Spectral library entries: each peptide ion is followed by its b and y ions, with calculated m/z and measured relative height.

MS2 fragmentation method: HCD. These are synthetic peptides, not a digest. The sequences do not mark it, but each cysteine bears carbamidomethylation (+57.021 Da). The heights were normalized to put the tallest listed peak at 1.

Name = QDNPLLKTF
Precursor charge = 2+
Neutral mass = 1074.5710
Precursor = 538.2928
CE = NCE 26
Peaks
(166.086 0.38) = y1|(244.093 0.48) = b2|(267.134 0.68) = y2|(358.136 0.33) = b3|(359.729 0.44) = y6^2+|
(395.229 1.00) = y3|(405.229 0.02) = b7^2+|(416.750 0.09) = y7^2+|(455.188 0.04) = b4|(455.753 0.20) = b8^2+|
(508.313 0.50) = y4|(568.273 0.15) = b5|(621.397 0.14) = y5|(681.357 0.26) = b6|(718.450 0.72) = y6|
(809.452 0.07) = b7|(832.493 0.25) = y7|(910.499 0.05) = b8|(947.520 0.09) = y8

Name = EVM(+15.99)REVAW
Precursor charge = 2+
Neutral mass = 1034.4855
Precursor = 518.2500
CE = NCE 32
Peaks
(205.097 1.00) = y1|(229.118 0.03) = b2|(276.134 0.48) = y2|(504.245 0.03) = y4|(532.255 0.06) = b4|
(660.346 0.12) = y5|(661.297 0.22) = b5|(760.366 0.33) = b6|(807.382 0.21) = y6|(831.403 0.58) = b7

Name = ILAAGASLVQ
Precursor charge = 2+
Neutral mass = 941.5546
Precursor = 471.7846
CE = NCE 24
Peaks
(147.076 1.00) = y1|(227.175 0.16) = b2|(246.145 0.20) = y2|(298.213 0.05) = b3|(359.229 0.02) = y3|
(369.250 0.01) = b4|(426.271 0.02) = b5|(446.261 0.05) = y4|(497.308 0.07) = b6|(574.320 0.01) = y6|
(584.340 0.11) = b7|(645.357 0.02) = y7|(697.424 0.16) = b8|(716.394 0.07) = y8|(796.493 0.11) = b9

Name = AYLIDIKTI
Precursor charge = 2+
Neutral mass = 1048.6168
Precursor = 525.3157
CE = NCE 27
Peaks
(132.102 0.05) = y1|(233.150 0.09) = y2|(235.108 1.00) = b2|(348.192 0.47) = b3|(351.723 0.01) = y6^2+|
(361.245 0.25) = y3|(408.265 0.08) = y7^2+|(461.276 0.04) = b4|(474.329 0.19) = y4|(489.797 0.02) = y8^2+|
(576.303 0.05) = b5|(589.356 0.54) = y5|(689.387 0.02) = b6|(702.440 0.60) = y6|(815.524 0.48) = y7|
(918.529 0.04) = b8|(978.587 0.02) = y8

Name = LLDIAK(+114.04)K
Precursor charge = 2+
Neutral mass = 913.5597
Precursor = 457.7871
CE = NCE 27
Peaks
(147.113 0.15) = y1|(227.175 0.25) = b2|(342.202 0.17) = b3|(389.251 0.11) = y2|(401.245 0.07) = y6^2+|
(460.288 0.23) = y3|(573.372 0.18) = y4|(688.399 1.00) = y5|(801.483 0.19) = y6

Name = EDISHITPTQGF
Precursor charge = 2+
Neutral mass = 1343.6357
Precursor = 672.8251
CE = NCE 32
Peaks
(166.086 1.00) = y1|(223.108 0.67) = y2|(245.077 0.19) = b2|(351.166 0.20) = y3|(358.161 0.05) = b3|
(452.214 0.06) = y4|(497.746 0.05) = b9^2+|(549.267 0.48) = y5|(582.252 0.55) = b5|(590.286 0.05) = b11^2+|
(650.314 0.07) = y6|(695.336 0.70) = b6|(796.384 0.87) = b7|(893.436 0.05) = b8|(994.484 0.12) = b9|
(1122.543 0.18) = b10

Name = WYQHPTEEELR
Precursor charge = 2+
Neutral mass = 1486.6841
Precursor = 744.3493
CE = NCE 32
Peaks
(175.119 0.08) = y1|(288.203 0.20) = y2|(350.150 0.13) = b2|(417.246 0.03) = y3|(437.219 0.04) = y7^2+|
(478.208 0.12) = b3|(505.749 0.13) = y8^2+|(546.288 0.05) = y4|(569.778 0.03) = y9^2+|(615.267 0.10) = b4|
(651.310 0.08) = y10^2+|(675.331 0.02) = y5|(776.378 0.07) = y6|(873.431 1.00) = y7|(942.410 0.01) = b7|
(1010.490 0.30) = y8|(1138.549 0.11) = y9|(1200.496 0.03) = b9|(1301.612 0.01) = y10

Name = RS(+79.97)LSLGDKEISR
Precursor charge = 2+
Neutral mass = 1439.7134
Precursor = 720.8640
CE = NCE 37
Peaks
(175.119 0.55) = y1|(262.151 0.10) = y2|(324.107 0.14) = b2|(375.235 0.30) = y3|(502.772 0.05) = y9^2+|
(504.278 0.10) = y4|(632.373 1.00) = y5|(747.400 0.05) = y6|(804.421 0.21) = y7|(809.355 0.07) = b7|
(917.505 0.15) = y8|(1004.537 0.21) = y9|(1117.621 0.22) = y10

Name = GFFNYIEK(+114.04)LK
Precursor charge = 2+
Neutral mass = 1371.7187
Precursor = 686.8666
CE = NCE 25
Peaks
(147.113 0.27) = y1|(205.097 0.31) = b2|(260.197 0.20) = y2|(352.166 0.29) = b3|(454.266 0.03) = y6^2+|
(466.208 0.16) = b4|(502.335 0.27) = y3|(511.287 0.10) = y7^2+|(584.822 1.00) = y8^2+|(629.272 0.30) = b5|
(631.377 0.77) = y4|(658.356 0.17) = y9^2+|(742.356 0.09) = b6|(744.461 0.98) = y5|(871.398 0.04) = b7|
(907.525 0.56) = y6|(1021.568 0.58) = y7|(1113.536 0.05) = b8|(1168.636 0.23) = y8|(1226.620 0.11) = b9

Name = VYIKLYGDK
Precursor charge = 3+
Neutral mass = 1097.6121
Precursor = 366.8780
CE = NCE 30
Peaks
(147.113 0.29) = y1|(262.140 0.15) = y2|(263.139 0.09) = b2|(319.161 0.42) = y3|(362.205 0.22) = y6^2+|
(418.747 0.11) = y7^2+|(419.247 0.06) = b7^2+|(482.225 0.66) = y4|(500.279 0.14) = y8^2+|(595.309 1.00) = y5|
(723.404 0.98) = y6|(836.488 0.15) = y7|(837.487 0.07) = b7

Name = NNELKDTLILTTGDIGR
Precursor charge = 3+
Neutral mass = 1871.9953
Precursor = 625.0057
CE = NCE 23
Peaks
(232.140 0.03) = y2|(309.664 0.04) = y6^2+|(345.224 0.08) = y3|(360.188 0.12) = y7^2+|(416.730 0.12) = y8^2+|
(460.251 0.08) = y4|(464.740 0.12) = b8^2+|(473.272 0.04) = y9^2+|(517.273 0.61) = y5|(521.282 0.30) = b9^2+|
(577.824 0.20) = b10^2+|(599.315 0.05) = b5|(618.321 0.68) = y6|(628.348 0.12) = b11^2+|(678.872 0.02) = b12^2+|
(714.342 0.02) = b6|(719.368 1.00) = y7|(832.452 0.51) = y8|(879.983 0.02) = y16^2+|(928.473 0.37) = b8|
(945.536 0.09) = y9|(1041.557 0.46) = b9|(1154.642 0.10) = b10|(1255.689 0.01) = b11|(1274.695 0.01) = y12